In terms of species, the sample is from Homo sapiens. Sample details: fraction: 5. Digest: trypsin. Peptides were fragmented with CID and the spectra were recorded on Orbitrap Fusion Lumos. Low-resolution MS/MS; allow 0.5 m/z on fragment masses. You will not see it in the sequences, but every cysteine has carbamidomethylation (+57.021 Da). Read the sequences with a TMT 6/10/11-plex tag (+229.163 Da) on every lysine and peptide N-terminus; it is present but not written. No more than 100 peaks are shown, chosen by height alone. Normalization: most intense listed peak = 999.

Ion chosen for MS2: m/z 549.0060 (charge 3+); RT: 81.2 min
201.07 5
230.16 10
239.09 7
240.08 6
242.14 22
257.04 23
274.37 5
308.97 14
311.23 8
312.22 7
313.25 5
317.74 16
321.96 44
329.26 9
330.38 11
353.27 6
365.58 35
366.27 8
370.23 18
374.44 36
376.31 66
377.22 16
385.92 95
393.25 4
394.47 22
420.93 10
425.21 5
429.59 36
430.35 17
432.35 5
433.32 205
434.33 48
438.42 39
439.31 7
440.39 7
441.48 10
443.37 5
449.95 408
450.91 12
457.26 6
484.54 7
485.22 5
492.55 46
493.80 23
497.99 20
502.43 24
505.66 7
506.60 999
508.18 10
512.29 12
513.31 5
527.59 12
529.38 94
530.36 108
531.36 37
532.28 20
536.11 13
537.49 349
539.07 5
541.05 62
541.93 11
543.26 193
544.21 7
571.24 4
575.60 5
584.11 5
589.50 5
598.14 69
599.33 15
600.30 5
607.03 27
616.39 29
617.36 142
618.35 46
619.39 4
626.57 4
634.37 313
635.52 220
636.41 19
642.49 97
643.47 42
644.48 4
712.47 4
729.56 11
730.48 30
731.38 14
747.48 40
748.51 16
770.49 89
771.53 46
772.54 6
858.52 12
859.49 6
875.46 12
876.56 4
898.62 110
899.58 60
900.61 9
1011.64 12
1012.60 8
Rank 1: SIVIQQLSNGK
Assignment confidence: 99%
Mods: only the fixed ones
Molecular formula: C67[13C]8H131N17[15N]2O21
Monoisotopic mass: 1643.9976 Da
Mass error: -0.9 ppm
Bonds covered: 7 of 10
From protein: Dolichyl-diphosphooligosaccharide--protein glycosyltransferase 48 kDa subunit (DDOST, P39656)
Residues: 334-344
Measured neutral mass: 1643.996 Da
Ion assignments: y5(2+) (374.44), y1 (376.31), y1 isotope (377.22), b5(2+) (385.92), y2 (433.32), y2 isotope (434.33), y6(2+) (438.42), b6(2+) (449.95), y7(2+) (502.43), b7(2+) (506.60), b3 (529.38), y3-17 (530.36), y3-17 isotope (531.36), b8-18(2+) (541.05), prec-18(3+) (543.26), b9(2+) (607.03), y4-18 (616.39), y4-17 (617.36), y4-17 isotope (618.35), y4 (634.37), b4 (642.49), b4 isotope (643.47), y5-17 (730.48), y5-17 isotope (731.38), y5 (747.48), y5 isotope (748.51), b5 (770.49), b5 isotope (771.53), b6 (898.62), b6 isotope (899.58)